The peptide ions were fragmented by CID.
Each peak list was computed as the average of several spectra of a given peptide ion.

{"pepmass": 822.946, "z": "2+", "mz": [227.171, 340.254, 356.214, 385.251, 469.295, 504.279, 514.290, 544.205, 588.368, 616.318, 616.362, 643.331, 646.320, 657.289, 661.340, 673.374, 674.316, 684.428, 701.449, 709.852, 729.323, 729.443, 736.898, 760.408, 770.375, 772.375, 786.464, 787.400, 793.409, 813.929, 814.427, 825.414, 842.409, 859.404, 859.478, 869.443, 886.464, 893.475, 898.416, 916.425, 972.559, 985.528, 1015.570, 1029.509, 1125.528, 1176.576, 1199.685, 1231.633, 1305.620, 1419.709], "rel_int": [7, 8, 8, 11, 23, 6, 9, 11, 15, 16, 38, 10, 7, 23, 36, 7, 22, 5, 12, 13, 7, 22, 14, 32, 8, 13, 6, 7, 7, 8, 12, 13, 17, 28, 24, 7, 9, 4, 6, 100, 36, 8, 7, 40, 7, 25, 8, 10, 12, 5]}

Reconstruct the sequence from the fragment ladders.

The 2+ precursor at m/z 822.946 corresponds to a neutral mass of 1643.877 Da.

Reading the y ions from the C-terminus, with water plus a proton (19.018) as the start:
y? 385.251: +366.233 = a stretch that the mass alone does not identify
y? 514.290: +129.039 = E
y? 643.331: +129.041 = E
y? 772.375: +129.044 = E
y? 859.404: +87.029 = S
y? 916.425: +57.021 = G
y? 1029.509: +113.084 = L/I
y? 1176.576: +147.067 = F
y? 1305.620: +129.044 = E
The last y ion falls 339.26 short of MH+, which corresponds to a stretch that the mass alone does not identify

b ions: N-terminus first, starting mass one proton (1.007):
b2 227.171: +226.164 = tentatively L/I + L/I
b3 340.254: +113.083 = L/I
b4 469.295: +129.041 = E
b5 616.362: +147.067 = F
b6 729.443: +113.081 = L/I
b7 786.464: +57.021 = G

What the steps support is (226.164 Da)LEFLGSEEE(366.233 Da); they leave the rest open. Leu and Ile weigh the same, so both are written L.

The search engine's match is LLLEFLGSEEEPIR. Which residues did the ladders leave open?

Gap 226.164 -> LL (226.168)
Gap 366.233 -> PIR (366.238)
Peptide mass: 1643.877 Da (calculated).

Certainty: 0.99
Assigned peaks: 227.17 -> b2, 340.25 -> b3, 356.21 -> LLE internal, 385.25 -> y3, 469.30 -> b4, 514.29 -> y4, 588.37 -> a5, 616.36 -> b5, 643.33 -> y5, 701.45 -> a6, 709.85 -> y12++, 729.44 -> b6, 772.38 -> y6, 786.46 -> b7, 813.93 -> p-H2O++, 814.43 -> p-NH3++, 859.40 -> y7, 898.42 -> y8-H2O, 916.43 -> y8, 1029.51 -> y9, 1176.58 -> y10, 1305.62 -> y11